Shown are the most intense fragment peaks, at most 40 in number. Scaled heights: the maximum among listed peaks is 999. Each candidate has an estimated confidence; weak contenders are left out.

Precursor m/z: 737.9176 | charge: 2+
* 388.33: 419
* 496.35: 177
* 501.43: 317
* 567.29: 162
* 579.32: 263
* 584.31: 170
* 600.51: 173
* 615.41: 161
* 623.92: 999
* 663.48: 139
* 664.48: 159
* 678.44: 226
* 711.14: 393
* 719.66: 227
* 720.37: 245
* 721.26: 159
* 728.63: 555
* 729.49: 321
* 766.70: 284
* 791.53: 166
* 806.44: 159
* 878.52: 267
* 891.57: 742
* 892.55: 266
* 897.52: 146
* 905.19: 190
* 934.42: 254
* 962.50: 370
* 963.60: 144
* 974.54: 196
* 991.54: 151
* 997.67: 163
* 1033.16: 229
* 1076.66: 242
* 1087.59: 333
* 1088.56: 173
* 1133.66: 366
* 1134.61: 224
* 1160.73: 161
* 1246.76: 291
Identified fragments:
mz,ion
388.33,y3 +LQK
501.43,y4 +I
600.51,y5 +V
728.63,y6 +Q
891.57,y7 +Y
962.50,y8 +A
1076.66,y9 +N
1133.66,y10 +G
1246.76,y11 +L
623.92,y11 2+
584.31,b6
974.54,b9 +YQV
1087.59,b10 +I
496.35,b5-NH3
567.29,b6-NH3 or y10 2+
892.55,y7 M+1
963.60,y8 M+1
1088.56,b10 M+1
1134.61,y10 M+1
Sequence: VELGNAYQVILQK [99%]
Modifications: none | Chemical formula: C67H111N17O20 | Calculated mass: 1473.8191 Da | Cleavages seen: 9 of 12 | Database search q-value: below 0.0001

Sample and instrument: Organisms in this study: Bathymodiolus thermophilus and Bathymodiolus azoricus. Digested with trypsin. Low-resolution MS/MS; allow 0.5 m/z on fragment masses.